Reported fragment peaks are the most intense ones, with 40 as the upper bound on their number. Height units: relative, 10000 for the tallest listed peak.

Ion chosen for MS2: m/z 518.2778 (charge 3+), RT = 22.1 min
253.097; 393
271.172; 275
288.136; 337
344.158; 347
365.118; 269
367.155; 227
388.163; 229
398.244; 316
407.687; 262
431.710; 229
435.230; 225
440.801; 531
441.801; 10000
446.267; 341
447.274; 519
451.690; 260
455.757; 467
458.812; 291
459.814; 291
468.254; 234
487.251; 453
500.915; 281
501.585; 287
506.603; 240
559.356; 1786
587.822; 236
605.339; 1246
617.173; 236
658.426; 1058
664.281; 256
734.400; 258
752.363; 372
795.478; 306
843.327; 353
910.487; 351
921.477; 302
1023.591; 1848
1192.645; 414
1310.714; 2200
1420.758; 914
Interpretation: NQTWLDHVIGTLR - secure, 99%
Mods: none
Precursor error: -2.7 ppm
Matched intensity: 39%
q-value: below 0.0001
Organism: Akkermansia muciniphila
Stretches of unproven order: N1-Q2, G10-R13
Peak assignments: 271.17: y2-NH3, 344.16: b3, 398.24: y7²⁺, 446.27: y4, 455.76: y8²⁺, 559.36: y5, 605.34: y10²⁺, 658.43: y6, 795.48: y7, 1023.59: y9, 1192.65: y10-NH3, 1310.71: y11, 1420.76: y12-H2O

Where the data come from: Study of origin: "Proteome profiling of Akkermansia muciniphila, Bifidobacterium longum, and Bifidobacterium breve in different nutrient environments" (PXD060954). The sample analysed here came from Akkermansia muciniphila ATCC BAA-835. Experimental condition: strain: ATCC BAA-835; treatment: monoculture; medium: BHI base medium; material: cell pellet; time: 24 h. Proteolysis was carried out with trypsin. The instrument used was timsTOF Pro.